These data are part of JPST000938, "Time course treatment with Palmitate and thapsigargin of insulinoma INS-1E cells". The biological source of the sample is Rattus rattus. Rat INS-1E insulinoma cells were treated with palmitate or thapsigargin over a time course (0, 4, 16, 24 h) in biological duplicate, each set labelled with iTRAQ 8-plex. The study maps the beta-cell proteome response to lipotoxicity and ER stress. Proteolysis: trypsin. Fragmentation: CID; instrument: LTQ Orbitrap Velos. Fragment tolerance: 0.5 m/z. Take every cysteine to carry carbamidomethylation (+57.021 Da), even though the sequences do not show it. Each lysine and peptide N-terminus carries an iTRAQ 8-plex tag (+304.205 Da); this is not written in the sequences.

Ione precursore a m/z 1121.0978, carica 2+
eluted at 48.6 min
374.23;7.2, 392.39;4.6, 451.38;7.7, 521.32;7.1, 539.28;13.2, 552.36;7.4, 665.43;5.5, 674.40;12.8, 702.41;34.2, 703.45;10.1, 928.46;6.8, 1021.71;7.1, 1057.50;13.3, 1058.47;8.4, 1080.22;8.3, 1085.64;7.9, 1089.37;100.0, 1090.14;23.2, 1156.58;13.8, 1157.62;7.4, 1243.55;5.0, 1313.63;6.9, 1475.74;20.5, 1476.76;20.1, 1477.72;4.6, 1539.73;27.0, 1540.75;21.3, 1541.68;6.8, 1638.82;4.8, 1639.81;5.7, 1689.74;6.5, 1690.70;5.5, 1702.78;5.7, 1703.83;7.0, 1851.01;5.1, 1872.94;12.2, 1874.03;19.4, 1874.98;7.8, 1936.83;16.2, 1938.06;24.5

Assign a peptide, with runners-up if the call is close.
SFYPEEVSSM[Oxidation]VLTK (confidence 99%)

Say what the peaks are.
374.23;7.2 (none), 392.39;4.6 (b1), 451.38;7.7 (y1), 521.32;7.1 (b2-H2O), 539.28;13.2 (b2), 552.36;7.4 (y2), 665.43;5.5 (y3), 674.40;12.8 (a3), 702.41;34.2 (b3), 703.45;10.1 (b3 isotope), 928.46;6.8 (b5), 1021.71;7.1 (none), 1057.50;13.3 (b6), 1058.47;8.4 (b6 isotope), 1080.22;8.3 (none), 1085.64;7.9 (y7), 1089.37;100.0 (none), 1090.14;23.2 (none), 1156.58;13.8 (b7), 1157.62;7.4 (b7 isotope), 1243.55;5.0 (b8), 1313.63;6.9 (none), 1475.74;20.5 (none), 1476.76;20.1 (none), 1477.72;4.6 (b10), 1539.73;27.0 (y11), 1540.75;21.3 (y11 isotope), 1541.68;6.8 (none), 1638.82;4.8 (none), 1639.81;5.7 (none), 1689.74;6.5 (b12), 1690.70;5.5 (b12 isotope), 1702.78;5.7 (y12), 1703.83;7.0 (y12 isotope), 1851.01;5.1 (none), 1872.94;12.2 (none), 1874.03;19.4 (none), 1874.98;7.8 (none), 1936.83;16.2 (none), 1938.06;24.5 (none)

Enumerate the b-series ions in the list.
b1, b2, b3, b5, b6, b7, b8, b10 and b12.

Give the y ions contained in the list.
y1, y2, y3, y7, y11 and y12.